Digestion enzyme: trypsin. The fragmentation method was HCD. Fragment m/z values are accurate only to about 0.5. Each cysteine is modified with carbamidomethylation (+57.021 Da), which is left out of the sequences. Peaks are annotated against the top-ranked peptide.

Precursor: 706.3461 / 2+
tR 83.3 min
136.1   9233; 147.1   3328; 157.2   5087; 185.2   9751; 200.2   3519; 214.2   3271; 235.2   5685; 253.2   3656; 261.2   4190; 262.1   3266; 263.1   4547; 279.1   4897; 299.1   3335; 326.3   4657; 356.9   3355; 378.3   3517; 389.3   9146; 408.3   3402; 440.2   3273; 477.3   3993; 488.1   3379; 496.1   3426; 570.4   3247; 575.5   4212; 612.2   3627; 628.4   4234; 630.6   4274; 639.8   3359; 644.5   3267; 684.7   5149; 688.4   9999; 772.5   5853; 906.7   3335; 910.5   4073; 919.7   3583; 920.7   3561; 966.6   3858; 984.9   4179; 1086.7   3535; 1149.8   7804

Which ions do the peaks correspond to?
y3 +DVR 389.3; y6 +GLA 630.6; y8 +AA 772.5; y9 +F 919.7; y11 +DD 1149.8; y11++ 575.5; b2 +VY 263.1; b3 +D 378.3; y1-H2O 157.2; a2 235.2; Imm-Y 136.1

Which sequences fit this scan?
VYDDFAAGLADVR 99%